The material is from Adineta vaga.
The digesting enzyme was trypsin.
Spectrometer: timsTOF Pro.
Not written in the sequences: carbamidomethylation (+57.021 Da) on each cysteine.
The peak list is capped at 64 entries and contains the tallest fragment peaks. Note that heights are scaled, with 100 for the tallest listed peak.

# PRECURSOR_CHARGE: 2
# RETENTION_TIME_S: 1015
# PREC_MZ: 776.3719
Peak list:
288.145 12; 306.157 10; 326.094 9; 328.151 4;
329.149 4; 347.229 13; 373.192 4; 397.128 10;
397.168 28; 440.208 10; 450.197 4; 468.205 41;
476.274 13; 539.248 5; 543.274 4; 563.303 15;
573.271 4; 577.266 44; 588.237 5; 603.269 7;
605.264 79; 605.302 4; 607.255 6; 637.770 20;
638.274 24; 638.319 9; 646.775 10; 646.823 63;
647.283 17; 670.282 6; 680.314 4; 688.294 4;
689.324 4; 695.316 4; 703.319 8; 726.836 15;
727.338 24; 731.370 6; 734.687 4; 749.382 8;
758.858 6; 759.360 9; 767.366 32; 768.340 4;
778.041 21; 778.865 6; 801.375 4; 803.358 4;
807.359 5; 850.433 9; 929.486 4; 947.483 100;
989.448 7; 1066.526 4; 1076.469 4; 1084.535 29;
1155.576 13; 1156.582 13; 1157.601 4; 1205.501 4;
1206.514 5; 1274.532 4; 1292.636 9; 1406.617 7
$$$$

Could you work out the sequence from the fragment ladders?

Precursor record: m/z 776.3719 | charge 2+ | neutral mass 1550.729 Da.

y series, read from the C-terminus, starting from water plus a proton (19.018):
y? 347.229: +328.211 = a gap of unknown composition
y? 476.274: +129.045 = E
y? 563.303: +87.029 = S
y? 749.382: +186.079 = W
y? 850.433: +101.051 = T
y? 947.483: +97.050 = P
y? 1084.535: +137.052 = H
y? 1155.576: +71.041 = A
y? 1292.636: +137.060 = H
Mass difference, last y ion to MH+: 259.10 = a gap that fits C(+57.02) + V, or M + Q (order open)

With a proton (1.007) as the starting point, the b ladder from the N-terminus reads:
b? 397.168: +396.161 = a gap of unknown composition
b? 468.205: +71.037 = A
b? 605.264: +137.059 = H
b? 803.358: +198.094 = a gap that fits P + T (order open)
b? 989.448: +186.090 = W
b? 1076.469: +87.021 = S
b? 1205.501: +129.032 = E
Mass difference, last b ion to MH+ minus H2O: 328.22 = a gap of unknown composition

That gives <259.10>HAHPTWSE<328.211>; these steps do not settle the rest.

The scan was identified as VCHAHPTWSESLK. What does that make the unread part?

259.10 = VC[+57.0215] (calculated 259.099)
328.211 = SLK (calculated 328.211)
Peptide mass: 1550.730 Da (calculated).

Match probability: 99%
Fragment assignments: internal AHP (306.157); y3 (347.229); b3 (397.168); a4 (440.208); b4-18 (450.197); b4 (468.205); y4 (476.274); y5 (563.303); a5 (577.266); b10(2+) (603.269); b5 (605.264); b11-18(2+) (637.770); b11-18(2+) iso1 (638.274); y11-17(2+) (638.319); b11(2+) (646.775); y11(2+) (646.823); internal PTWSES (688.294); b12(2+) (703.319); y12(2+) (726.836); y12(2+) iso1 (727.338); y6-18 (731.370); y6 (749.382); precursor-18(2+) (767.366); b7 (803.358); y7 (850.433); y8-18 (929.486); y8 (947.483); b8 (989.448); y9-18 (1066.526); b9 (1076.469); y9 (1084.535); y10 (1155.576); y10 iso1 (1156.582); b10 (1205.501); b10 iso1 (1206.514); b11-18 (1274.532); y11 (1292.636)